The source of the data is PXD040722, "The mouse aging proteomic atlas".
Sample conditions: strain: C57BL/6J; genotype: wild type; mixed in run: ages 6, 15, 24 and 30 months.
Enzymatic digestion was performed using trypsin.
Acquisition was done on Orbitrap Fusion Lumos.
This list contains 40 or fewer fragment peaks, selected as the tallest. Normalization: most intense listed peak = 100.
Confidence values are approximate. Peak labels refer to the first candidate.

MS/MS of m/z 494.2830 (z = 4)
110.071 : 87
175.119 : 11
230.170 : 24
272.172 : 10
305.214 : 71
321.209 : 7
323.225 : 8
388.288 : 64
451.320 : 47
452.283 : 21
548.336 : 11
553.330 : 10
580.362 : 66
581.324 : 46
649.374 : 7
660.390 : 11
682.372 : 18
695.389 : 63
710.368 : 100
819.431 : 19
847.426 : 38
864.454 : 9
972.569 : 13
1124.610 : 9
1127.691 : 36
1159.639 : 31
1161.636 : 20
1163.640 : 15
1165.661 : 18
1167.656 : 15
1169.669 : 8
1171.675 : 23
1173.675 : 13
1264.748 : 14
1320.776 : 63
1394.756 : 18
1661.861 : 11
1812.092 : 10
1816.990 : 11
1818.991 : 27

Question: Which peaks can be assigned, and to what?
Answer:
451.32 → y1
580.36 → y2
695.39 → y3
1127.69 → y4
1264.75 → y5
452.28 → b1
581.32 → b2
710.37 → b3
847.43 → b4
1394.76 → b6
553.33 → a2
682.37 → a3
819.43 → a4
548.34 → internal K(tmtpro)N(deam)
110.07 → imm(H)
305.21 → tag ion

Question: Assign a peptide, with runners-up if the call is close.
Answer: (tmtpro)-FEEHK(tmtpro)N(deam)EK(tmtpro)
Estimated probability: 99%

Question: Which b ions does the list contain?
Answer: b1, b2, b3, b4 and b6.

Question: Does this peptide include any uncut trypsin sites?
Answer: 1 left uncut: after K5.